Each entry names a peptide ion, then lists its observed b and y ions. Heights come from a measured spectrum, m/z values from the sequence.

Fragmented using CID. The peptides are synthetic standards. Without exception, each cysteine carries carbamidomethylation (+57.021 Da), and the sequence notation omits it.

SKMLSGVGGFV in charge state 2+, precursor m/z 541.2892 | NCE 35
> 265.155 17 (y(2))
> 322.176 4 (y(3))
> 347.175 3 (b(3))
> 379.198 35 (y(4))
> 409.215 2 (b(9)²⁺)
> 460.259 36 (b(4))
> 478.266 5 (y(5))
> 482.750 75 (b(10)²⁺)
> 547.291 8 (b(5))
> 604.312 6 (b(6))
> 622.320 35 (y(7))
> 703.381 100 (b(7))
> 735.404 6 (y(8))
> 760.402 12 (b(8))
> 817.424 23 (b(9))
> 866.444 3 (y(9))
> 964.492 22 (b(10))

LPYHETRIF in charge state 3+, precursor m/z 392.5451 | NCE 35
> 211.144 1 (b(2))
> 374.207 1 (b(3))
> 401.714 3 (y(6)²⁺)
> 449.233 3 (b(7)²⁺)
> 483.246 11 (y(7)²⁺)
> 531.772 100 (y(8)²⁺)
> 536.319 1 (y(4))
> 665.362 2 (y(5))

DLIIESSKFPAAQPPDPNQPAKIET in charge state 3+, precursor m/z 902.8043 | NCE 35
> 342.202 7 (b(3))
> 362.192 1 (y(3))
> 455.286 4 (b(4))
> 490.287 2 (y(4))
> 499.269 2 (y(9)²⁺)
> 565.808 1 (b(10)²⁺)
> 584.329 4 (b(5))
> 601.327 3 (b(11)²⁺)
> 636.845 6 (b(12)²⁺)
> 653.836 100 (y(12)²⁺)
> 658.377 13 (y(6))
> 671.361 3 (b(6))
> 700.875 19 (b(13)²⁺)
> 717.865 7 (y(13)²⁺)
> 749.401 6 (b(14)²⁺)
> 753.383 5 (y(14)²⁺)
> 758.393 4 (b(7))
> 786.436 1 (y(7))
> 837.428 45 (y(16)²⁺)
> 886.488 9 (b(8))
> 910.963 2 (y(17)²⁺)
> 975.010 11 (y(18)²⁺)
> 997.531 9 (y(9))
> 1018.526 9 (y(19)²⁺)
> 1025.018 14 (b(19)²⁺)
> 1033.556 23 (b(9))
> 1062.042 21 (y(20)²⁺)
> 1109.063 3 (b(21)²⁺)
> 1126.563 26 (y(21)²⁺)
> 1173.110 4 (b(22)²⁺)
> 1183.105 32 (y(22)²⁺)
> 1201.646 4 (b(11))
> 1209.611 3 (y(11))
> 1229.652 26 (b(23)²⁺)
> 1239.647 3 (y(23)²⁺)
> 1272.683 7 (b(12))
> 1294.174 2 (b(24)²⁺)
> 1306.664 26 (y(12))
> 1400.742 36 (b(13))

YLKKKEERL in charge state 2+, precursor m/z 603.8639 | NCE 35
> 277.155 11 (b(2))
> 288.203 13 (y(2))
> 401.743 9 (y(6)²⁺)
> 405.250 11 (b(3))
> 417.246 49 (y(3))
> 460.266 4 (b(7)²⁺)
> 465.790 78 (y(7)²⁺)
> 522.332 49 (y(8)²⁺)
> 538.317 34 (b(8)²⁺)
> 546.288 49 (y(4))
> 661.440 9 (b(5))
> 674.383 83 (y(5))
> 790.482 22 (b(6))
> 802.478 100 (y(6))
> 919.525 6 (b(7))
> 930.573 17 (y(7))

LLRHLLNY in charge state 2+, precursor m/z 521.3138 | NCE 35
> 182.081 13 (y(1))
> 227.175 2 (b(2))
> 260.671 6 (b(4)²⁺)
> 296.124 21 (y(2))
> 317.213 5 (b(5)²⁺)
> 373.755 18 (b(6)²⁺)
> 383.277 9 (b(3))
> 408.230 4 (y(6)²⁺)
> 409.208 7 (y(3))
> 430.777 100 (b(7)²⁺)
> 464.772 3 (y(7)²⁺)
> 633.419 28 (b(5))
> 659.351 5 (y(5))
> 746.504 59 (b(6))
> 815.452 8 (y(6))
> 860.547 17 (b(7))

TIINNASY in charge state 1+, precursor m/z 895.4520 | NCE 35
> 269.113 2 (y(2))
> 328.223 6 (b(3))
> 340.150 1 (y(3))
> 442.266 9 (b(4))
> 454.193 7 (y(4))
> 556.309 27 (b(5))
> 568.236 35 (y(5))
> 627.346 100 (b(6))
> 681.320 78 (y(6))
> 714.378 59 (b(7))

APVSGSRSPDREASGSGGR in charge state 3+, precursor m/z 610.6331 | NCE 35
> 175.119 1 (y(1))
> 268.166 2 (b(3))
> 355.198 2 (b(4))
> 376.194 1 (y(4))
> 433.215 6 (y(5))
> 438.718 100 (y(9)²⁺)
> 499.251 1 (b(6))
> 520.247 11 (y(6))
> 544.758 6 (y(11)²⁺)
> 555.786 16 (b(11)²⁺)
> 588.274 20 (y(12)²⁺)
> 591.284 19 (y(7))
> 620.307 5 (b(12)²⁺)
> 655.352 6 (b(7))
> 699.342 2 (b(14)²⁺)
> 709.840 2 (y(14)²⁺)
> 720.327 24 (y(8))
> 727.853 3 (b(15)²⁺)
> 738.351 3 (y(15)²⁺)
> 742.384 4 (b(8))
> 771.369 3 (b(16)²⁺)
> 781.867 5 (y(16)²⁺)
> 799.880 3 (b(17)²⁺)
> 828.390 24 (b(18)²⁺)
> 831.401 2 (y(17)²⁺)
> 876.428 2 (y(9))
> 954.464 53 (b(10))

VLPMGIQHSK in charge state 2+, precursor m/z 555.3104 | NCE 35
> 213.160 2 (b(2))
> 449.234 100 (y(8)²⁺)
> 505.776 3 (y(9)²⁺)
> 669.368 5 (y(6))
> 897.461 15 (y(8))

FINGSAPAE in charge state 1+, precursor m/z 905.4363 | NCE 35
> 316.150 31 (y(3))
> 375.203 3 (b(3))
> 387.187 24 (y(4))
> 432.224 12 (b(4))
> 474.219 4 (y(5))
> 519.256 4 (b(5))
> 531.241 7 (y(6))
> 590.293 100 (b(6))
> 645.284 23 (y(7))
> 687.346 4 (b(7))
> 758.383 28 (b(8))

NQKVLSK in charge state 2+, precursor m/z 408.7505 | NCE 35
> 147.113 13 (y(1))
> 234.145 26 (y(2))
> 243.109 29 (b(2))
> 287.700 4 (y(5)²⁺)
> 292.182 2 (b(5)²⁺)
> 335.698 6 (b(6)²⁺)
> 347.229 27 (y(3))
> 351.729 27 (y(6)²⁺)
> 371.204 5 (b(3))
> 446.297 42 (y(4))
> 470.272 12 (b(4))
> 574.392 100 (y(5))
> 583.356 19 (b(5))
> 670.388 12 (b(6))
> 702.451 9 (y(6))

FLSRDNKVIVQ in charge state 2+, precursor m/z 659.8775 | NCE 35
> 246.145 11 (y(2))
> 261.160 3 (b(2))
> 359.229 3 (y(3))
> 431.233 3 (b(7)²⁺)
> 458.297 5 (y(4))
> 480.767 20 (b(8)²⁺)
> 486.285 4 (y(8)²⁺)
> 504.293 3 (b(4))
> 529.801 21 (y(9)²⁺)
> 537.309 35 (b(9)²⁺)
> 586.392 100 (y(5))
> 619.320 12 (b(5))
> 700.435 7 (y(6))
> 733.363 7 (b(6))
> 815.462 1 (y(7))
> 861.458 12 (b(7))
> 960.526 20 (b(8))
> 1058.595 3 (y(9))
> 1073.610 36 (b(9))
> 1171.679 35 (y(10))
> 1172.679 29 (b(10))

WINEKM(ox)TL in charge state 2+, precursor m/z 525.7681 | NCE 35
> 233.150 7 (y(2))
> 254.644 24 (y(4)²⁺)
> 300.171 30 (b(2))
> 376.186 2 (y(6)²⁺)
> 380.185 5 (y(3))
> 409.697 3 (b(6)²⁺)
> 414.214 7 (b(3))
> 432.728 1 (y(7)²⁺)
> 460.221 33 (b(7)²⁺)
> 508.280 93 (y(4))
> 543.256 7 (b(4))
> 637.323 9 (y(5))
> 671.351 2 (b(5))
> 751.365 100 (y(6))
> 818.387 8 (b(6))
> 864.450 4 (y(7))
> 919.434 7 (b(7))